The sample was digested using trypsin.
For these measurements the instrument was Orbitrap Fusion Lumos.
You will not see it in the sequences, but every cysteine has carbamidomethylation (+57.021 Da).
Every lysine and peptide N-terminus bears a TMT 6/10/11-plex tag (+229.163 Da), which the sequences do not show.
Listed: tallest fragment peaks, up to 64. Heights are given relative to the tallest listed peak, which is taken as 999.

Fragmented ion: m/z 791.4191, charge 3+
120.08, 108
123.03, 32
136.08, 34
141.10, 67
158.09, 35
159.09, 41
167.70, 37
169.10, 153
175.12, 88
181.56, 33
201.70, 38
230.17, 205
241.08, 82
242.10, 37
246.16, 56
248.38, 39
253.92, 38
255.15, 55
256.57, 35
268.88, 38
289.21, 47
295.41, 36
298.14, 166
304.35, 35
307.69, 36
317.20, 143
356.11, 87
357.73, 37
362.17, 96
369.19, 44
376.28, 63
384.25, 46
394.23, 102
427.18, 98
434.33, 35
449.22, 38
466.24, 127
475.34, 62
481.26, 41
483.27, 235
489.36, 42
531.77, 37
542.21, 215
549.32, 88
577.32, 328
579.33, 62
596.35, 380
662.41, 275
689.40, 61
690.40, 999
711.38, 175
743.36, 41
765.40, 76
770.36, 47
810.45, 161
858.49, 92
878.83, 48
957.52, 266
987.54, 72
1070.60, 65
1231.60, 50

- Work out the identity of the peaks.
  120.08 is imm(F); 136.08 is imm(Y); 141.10 is PA-CO internal; 158.09 is y1-NH3+; 169.10 is PA internal; 175.12 is y1+; 230.17 is tag ion; 255.15 is y2-NH3+; 289.21 is a1+; 298.14 is PAE internal; 317.20 is b1+; 362.17 is FVD internal; 369.19 is y4-NH3+; 427.18 is PAEE internal; 466.24 is y5-NH3+; 483.27 is y5+; 542.21 is PAEED internal; 549.32 is a3+; 577.32 is b3+; 579.33 is y6-NH3+; 596.35 is y6+; 662.41 is a4+; 690.40 is b4+; 711.38 is y7+; 810.45 is y8+; 858.49 is b6+; 957.52 is y9+; 987.54 is b7+; 1070.60 is y10+; 1231.60 is b9+

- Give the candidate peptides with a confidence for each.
  SPYLPAEEDALFVDLPGGPR, 99%

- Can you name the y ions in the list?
  y1, y5, y6, y7, y8, y9 and y10.

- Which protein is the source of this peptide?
  Pleckstrin homology domain-containing family A member 7 (Plekha7, Q3UIL6), residues 362 to 381.

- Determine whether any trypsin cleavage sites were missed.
  None.